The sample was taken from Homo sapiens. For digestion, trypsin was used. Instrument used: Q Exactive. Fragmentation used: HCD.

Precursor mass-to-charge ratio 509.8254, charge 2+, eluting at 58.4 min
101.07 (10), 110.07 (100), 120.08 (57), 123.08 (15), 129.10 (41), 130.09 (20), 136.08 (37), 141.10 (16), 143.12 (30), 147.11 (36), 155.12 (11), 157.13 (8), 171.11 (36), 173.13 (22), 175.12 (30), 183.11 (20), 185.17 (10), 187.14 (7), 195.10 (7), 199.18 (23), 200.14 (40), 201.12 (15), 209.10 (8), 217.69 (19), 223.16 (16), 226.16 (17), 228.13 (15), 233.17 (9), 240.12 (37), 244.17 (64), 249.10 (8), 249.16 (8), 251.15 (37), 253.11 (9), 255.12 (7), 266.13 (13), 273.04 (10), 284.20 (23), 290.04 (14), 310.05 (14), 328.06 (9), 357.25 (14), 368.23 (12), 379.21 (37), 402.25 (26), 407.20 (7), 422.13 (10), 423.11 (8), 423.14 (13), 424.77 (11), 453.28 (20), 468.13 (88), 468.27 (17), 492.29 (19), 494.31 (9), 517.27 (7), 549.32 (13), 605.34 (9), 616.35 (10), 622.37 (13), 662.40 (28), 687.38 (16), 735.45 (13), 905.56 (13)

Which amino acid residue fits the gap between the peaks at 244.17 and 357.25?
Peak-to-peak difference 113.08; matches leucine or isoleucine (L/I), residue mass 113.08.

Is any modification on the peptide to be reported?
No, none.

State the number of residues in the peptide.
A total of 9 residues.

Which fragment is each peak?
110.07 → immonium H
244.17 → y2
129.10 → y1-H2O
379.21 → internal-IQH
171.11 → b2
147.11 → y1
143.12 → a2
662.40 → b6
284.20 → b3
453.28 → y8 2+
130.09 → y1-NH3
492.29 → internal-LIQH
226.16 → y2-H2O
357.25 → y3
735.45 → y6
905.56 → y8
622.37 → y5
368.23 → y6 2+
424.77 → y7 2+
101.07 → immonium Q
494.31 → y4
605.34 → y5-NH3

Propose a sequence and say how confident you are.
* IGLIQHLPK (99%)

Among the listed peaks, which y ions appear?
y1, y2, y3, y4, y5, y6, y7 and y8.

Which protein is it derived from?
RING finger protein 11 (RNF11, Q9Y3C5), residues 74 to 82.

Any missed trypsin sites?
It has none.

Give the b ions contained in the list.
b2, b3 and b6.